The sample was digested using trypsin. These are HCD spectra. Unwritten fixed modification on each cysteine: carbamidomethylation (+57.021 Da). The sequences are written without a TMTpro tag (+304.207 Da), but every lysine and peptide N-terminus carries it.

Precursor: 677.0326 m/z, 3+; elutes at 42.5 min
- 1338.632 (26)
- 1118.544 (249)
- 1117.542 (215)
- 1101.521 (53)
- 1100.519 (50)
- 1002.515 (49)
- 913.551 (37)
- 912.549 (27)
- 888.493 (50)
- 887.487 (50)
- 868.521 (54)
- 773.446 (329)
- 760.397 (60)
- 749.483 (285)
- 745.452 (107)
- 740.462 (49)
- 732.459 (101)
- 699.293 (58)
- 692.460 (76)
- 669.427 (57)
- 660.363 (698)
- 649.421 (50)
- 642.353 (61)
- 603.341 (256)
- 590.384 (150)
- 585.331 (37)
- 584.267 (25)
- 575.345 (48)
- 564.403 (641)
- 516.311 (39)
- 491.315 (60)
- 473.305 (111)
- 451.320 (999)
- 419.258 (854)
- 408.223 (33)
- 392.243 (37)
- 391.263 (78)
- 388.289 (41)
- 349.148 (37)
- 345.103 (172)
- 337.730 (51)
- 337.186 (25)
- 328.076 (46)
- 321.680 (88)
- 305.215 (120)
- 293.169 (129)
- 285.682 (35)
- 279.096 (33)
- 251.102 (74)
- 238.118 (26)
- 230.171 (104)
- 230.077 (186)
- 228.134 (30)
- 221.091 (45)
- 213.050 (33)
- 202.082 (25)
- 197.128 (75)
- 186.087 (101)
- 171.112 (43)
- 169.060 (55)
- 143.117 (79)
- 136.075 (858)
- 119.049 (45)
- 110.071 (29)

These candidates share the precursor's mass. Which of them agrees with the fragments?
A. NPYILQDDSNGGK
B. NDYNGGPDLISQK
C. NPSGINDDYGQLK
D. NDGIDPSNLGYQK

It's C: NPSGINDDYGQLK. Ion types: b and y; matched: 3 for A, 2 for B, 13 for C and 4 for D.

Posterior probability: 99%
Peaks accounted for: 136.075 (Imm-Y); 143.117 (GI-CO internal); 171.112 (GI internal); 186.087 (GQ internal); 202.082 (ND-CO internal); 221.091 (YG internal); 228.134 (IN internal); 230.077 (ND internal); 251.102 (DY-CO internal); 279.096 (DY internal); 305.215 (tag ion); 345.103 (NDD internal); 349.148 (YGQ internal); 391.263 (a(1)); 419.258 (b(1)); 451.320 (y(1)); 516.311 (b(2)); 564.403 (y(2)); 575.345 (a(3)); 584.267 (PSGIND internal); 585.331 (b(3)-H2O); 603.341 (b(3)); 642.353 (b(4)-H2O); 660.363 (b(4)); 692.460 (y(3)); 732.459 (y(4)-NH3); 745.452 (a(5)); 749.483 (y(4)); 773.446 (b(5)); 887.487 (b(6)); 888.493 (b(6) iso1); 912.549 (y(5)); 1002.515 (b(7)); 1100.519 (b(8)-NH3); 1101.521 (b(8)-NH3 iso1); 1117.542 (b(8)); 1118.544 (b(8) iso1)